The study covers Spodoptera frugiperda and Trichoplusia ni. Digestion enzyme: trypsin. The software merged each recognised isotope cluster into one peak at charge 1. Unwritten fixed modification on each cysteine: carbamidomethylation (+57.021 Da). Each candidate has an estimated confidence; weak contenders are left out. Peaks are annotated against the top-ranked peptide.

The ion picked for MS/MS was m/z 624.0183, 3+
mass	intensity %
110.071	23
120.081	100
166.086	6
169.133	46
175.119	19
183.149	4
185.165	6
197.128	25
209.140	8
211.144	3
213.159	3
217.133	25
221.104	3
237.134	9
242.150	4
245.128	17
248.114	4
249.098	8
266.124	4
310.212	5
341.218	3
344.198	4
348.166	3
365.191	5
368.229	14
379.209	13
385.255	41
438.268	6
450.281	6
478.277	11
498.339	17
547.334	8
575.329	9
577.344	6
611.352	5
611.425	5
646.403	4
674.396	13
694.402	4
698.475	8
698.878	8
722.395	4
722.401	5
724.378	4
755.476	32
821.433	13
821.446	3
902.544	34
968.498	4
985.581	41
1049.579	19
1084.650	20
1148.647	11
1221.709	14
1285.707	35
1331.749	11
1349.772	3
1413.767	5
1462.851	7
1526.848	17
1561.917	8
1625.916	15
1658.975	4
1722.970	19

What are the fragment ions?
120.08 F immonium | 169.13 internal PV-CO | 985.58 y9-CH4SO | 385.26 y3 | 1285.71 y11 | 902.54 y8 | 755.48 y7 | 217.13 a2 | 197.13 internal PV | 110.07 H immonium | 1084.65 y10-CH4SO | 175.12 y1 | 1049.58 y9 | 1722.97 y15 | 498.34 y4 | 245.13 b2 | 1526.85 y13 | 1625.92 y14 | 368.23 y3-NH3 | 1221.71 y11-CH4SO | 674.40 internal PVIQHV | 379.21 internal IQH | 478.28 internal VIQH | 1148.65 y10 | 237.13 internal HV | 575.33 internal PVIQH | 1561.92 y14-CH4SO | 698.88 y12-NH3++ | 209.14 internal HV-CO | 1462.85 y13-CH4SO | 185.17 internal VI-CO | 438.27 internal PVIQ | 611.43 y5 | 310.21 internal PVI | 365.19 internal QHV | 1413.77 y12 | 722.40 b6 | 344.20 b3 | 1658.98 y15-CH4SO | 968.50 b8 | 266.12 internal QH | 242.15 internal IQ | 183.15 internal LP-CO | 694.40 a6 | 213.16 internal VI | 211.14 internal LP | 341.22 y6-NH3++ | 1349.77 y12-CH4SO

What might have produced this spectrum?
FPVIQHVM[Oxidation]FGSLLPIR
Est. probability: 0.99

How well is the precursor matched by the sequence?
The theoretical m/z is 624.0184, which gives an error of -0.2 ppm.

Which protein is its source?
Serine/threonine-protein phosphatase 2A activator (LOC118262483, A0A9R0EF00, Spodoptera frugiperda), residues 330 to 345.